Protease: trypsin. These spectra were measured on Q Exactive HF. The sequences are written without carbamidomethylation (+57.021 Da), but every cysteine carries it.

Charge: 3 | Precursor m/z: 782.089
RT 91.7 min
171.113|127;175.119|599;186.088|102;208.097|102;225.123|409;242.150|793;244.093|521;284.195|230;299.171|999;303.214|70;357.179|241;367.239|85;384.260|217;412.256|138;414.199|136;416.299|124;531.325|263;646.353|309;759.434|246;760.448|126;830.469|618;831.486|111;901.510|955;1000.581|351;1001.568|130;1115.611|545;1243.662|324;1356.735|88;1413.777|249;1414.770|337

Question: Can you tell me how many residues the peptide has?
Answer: Residue count: 21.

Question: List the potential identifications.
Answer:
* LQGLIDQYGLQDVAALDDLKR | 99%

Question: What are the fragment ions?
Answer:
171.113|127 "int(GL)";175.119|599 "y(1)+";186.088|102 "int(QG)";208.097|102 "?";225.123|409 "b(2)-NH3+";242.150|793 "b(2)+";244.093|521 "int(DQ)";284.195|230 "int(GLI)";299.171|999 "b(3)+";303.214|70 "y(2)+";357.179|241 "int(IDQ)";367.239|85 "?";384.260|217 "a(4)+";412.256|138 "b(4)+";414.199|136 "int(GLQD)";416.299|124 "y(3)+";531.325|263 "y(4)+";646.353|309 "y(5)+";759.434|246 "y(6)+";760.448|126 "?";830.469|618 "y(7)+";831.486|111 "?";901.510|955 "y(8)+";1000.581|351 "y(9)+";1001.568|130 "?";1115.611|545 "y(10)+";1243.662|324 "y(11)+";1356.735|88 "y(12)+";1413.777|249 "y(13)+";1414.770|337 "y(13)+ M+1"

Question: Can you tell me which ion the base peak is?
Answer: The peak at m/z 299.171 is the ion b(3)+, which here means the first 3 residues (LQG), charge 1+.

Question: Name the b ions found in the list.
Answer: b2, b3 and b4.